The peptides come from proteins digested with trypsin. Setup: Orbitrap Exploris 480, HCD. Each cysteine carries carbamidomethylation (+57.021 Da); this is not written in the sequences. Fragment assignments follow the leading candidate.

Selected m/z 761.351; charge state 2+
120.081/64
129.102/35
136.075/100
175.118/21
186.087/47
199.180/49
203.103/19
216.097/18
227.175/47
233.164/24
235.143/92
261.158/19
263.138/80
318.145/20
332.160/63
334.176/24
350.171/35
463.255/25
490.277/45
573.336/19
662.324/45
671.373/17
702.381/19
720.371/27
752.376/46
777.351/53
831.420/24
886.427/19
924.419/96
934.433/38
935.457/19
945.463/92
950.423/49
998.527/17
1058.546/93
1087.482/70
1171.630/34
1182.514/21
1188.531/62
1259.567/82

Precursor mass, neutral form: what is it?
1520.687 Da, found by subtracting 1.00728 from the m/z and multiplying the difference by 2.

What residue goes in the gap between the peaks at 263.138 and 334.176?
The spacing of 71.038 matches alanine (A), whose residue mass is 71.037.

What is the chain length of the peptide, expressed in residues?
Residue count: 13.

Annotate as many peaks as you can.
120.081 immonium F, 136.075 immonium Y, 175.118 y1, 235.143 a2, 263.138 b2, 334.176 b3, 490.277 y4, 662.324 y6, 777.351 y7, 924.419 y8, 1087.482 y9, 1188.531 y10, 1259.567 y11

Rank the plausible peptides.
VYATYFDGDFPAR, near certain